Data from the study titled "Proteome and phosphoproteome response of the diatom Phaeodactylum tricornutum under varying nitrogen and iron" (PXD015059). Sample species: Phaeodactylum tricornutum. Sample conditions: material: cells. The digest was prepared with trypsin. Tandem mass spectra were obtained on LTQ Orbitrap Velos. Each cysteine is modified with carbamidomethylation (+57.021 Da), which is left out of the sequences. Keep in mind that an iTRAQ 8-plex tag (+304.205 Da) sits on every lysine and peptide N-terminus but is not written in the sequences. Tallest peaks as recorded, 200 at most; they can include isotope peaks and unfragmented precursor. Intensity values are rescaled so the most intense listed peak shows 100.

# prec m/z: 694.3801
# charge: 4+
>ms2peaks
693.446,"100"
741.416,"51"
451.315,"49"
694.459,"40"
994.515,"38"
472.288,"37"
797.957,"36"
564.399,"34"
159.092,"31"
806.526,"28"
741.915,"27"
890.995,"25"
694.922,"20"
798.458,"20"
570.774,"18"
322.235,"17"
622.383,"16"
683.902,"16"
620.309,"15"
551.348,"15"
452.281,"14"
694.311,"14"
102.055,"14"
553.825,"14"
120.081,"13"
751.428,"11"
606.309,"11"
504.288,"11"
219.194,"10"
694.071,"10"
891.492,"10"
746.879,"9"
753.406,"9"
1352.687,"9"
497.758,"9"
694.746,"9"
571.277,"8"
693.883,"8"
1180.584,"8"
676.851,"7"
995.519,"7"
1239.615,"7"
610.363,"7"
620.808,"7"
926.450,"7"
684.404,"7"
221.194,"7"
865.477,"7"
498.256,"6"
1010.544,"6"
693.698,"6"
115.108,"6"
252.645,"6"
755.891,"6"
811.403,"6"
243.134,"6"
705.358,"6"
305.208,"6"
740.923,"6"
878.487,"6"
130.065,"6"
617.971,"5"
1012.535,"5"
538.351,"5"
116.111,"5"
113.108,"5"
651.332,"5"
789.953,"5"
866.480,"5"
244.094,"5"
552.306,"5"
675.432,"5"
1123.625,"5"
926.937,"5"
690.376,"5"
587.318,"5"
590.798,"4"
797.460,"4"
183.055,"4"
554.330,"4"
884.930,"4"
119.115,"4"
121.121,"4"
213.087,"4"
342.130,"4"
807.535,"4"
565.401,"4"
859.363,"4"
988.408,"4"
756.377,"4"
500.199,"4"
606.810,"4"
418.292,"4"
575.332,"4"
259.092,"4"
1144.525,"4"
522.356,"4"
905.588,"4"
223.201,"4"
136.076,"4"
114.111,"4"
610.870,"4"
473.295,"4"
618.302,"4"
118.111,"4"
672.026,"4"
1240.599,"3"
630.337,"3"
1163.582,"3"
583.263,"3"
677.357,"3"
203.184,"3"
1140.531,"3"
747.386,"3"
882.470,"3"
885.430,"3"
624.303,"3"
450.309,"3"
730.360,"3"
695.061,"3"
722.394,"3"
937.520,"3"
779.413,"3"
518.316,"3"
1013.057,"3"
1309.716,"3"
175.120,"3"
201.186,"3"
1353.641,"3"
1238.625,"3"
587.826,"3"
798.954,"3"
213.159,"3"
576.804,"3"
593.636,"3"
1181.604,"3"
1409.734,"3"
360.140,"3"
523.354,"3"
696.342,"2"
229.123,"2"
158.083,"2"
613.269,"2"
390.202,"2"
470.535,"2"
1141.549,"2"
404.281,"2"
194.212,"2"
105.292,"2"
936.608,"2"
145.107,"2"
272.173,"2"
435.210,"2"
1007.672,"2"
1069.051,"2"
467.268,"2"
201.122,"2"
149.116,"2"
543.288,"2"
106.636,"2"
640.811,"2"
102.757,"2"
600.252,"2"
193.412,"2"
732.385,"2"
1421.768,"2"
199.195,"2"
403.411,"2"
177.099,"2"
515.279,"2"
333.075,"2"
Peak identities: none made
Peptide call: none found
Neutral mass: 2773.491 Da